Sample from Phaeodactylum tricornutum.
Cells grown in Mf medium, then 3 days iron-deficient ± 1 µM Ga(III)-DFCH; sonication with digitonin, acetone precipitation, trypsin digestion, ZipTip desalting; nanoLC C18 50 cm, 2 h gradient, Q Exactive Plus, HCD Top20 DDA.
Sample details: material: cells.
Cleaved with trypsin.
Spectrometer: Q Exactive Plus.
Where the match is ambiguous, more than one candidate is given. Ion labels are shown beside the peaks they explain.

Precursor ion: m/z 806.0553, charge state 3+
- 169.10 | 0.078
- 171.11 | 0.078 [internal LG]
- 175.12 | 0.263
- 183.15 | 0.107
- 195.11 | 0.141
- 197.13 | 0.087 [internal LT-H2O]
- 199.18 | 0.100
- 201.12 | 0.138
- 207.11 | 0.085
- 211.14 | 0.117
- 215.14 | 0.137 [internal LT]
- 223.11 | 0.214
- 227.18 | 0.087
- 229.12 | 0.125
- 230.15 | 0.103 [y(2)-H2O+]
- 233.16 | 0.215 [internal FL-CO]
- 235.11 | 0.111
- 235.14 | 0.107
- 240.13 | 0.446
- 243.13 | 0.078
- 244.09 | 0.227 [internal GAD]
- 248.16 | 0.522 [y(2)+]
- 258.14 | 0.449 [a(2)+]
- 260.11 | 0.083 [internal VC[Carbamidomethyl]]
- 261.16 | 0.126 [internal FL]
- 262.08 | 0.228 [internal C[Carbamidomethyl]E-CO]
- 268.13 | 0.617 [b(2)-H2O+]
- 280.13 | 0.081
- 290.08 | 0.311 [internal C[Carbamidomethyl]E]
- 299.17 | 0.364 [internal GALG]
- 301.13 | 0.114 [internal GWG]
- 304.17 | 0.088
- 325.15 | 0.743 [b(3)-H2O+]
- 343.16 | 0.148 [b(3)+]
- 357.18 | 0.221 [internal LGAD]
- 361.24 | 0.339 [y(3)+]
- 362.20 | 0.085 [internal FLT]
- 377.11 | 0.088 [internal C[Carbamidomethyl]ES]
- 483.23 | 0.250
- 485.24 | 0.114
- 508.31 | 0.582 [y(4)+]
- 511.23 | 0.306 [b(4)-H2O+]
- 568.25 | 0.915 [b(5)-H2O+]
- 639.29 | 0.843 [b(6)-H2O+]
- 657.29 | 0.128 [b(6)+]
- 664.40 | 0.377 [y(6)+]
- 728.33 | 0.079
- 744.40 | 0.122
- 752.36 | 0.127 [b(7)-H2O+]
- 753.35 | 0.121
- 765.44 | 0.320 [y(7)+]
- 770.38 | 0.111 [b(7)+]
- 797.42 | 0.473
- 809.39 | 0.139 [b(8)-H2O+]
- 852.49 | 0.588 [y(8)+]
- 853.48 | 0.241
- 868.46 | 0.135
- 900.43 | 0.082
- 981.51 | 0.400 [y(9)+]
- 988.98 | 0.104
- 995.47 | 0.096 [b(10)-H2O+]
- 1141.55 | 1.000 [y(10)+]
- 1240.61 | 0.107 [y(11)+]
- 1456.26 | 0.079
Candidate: E[Carbamidomethyl]VGWGALGADYVC[Carbamidomethyl]ESTGVFLTK (weak); alternatively [Carbamidomethyl]-EVGWGALGADYVC[Carbamidomethyl]ESTGVFLTK (very weak)
Neutral mass: 2415.144 Da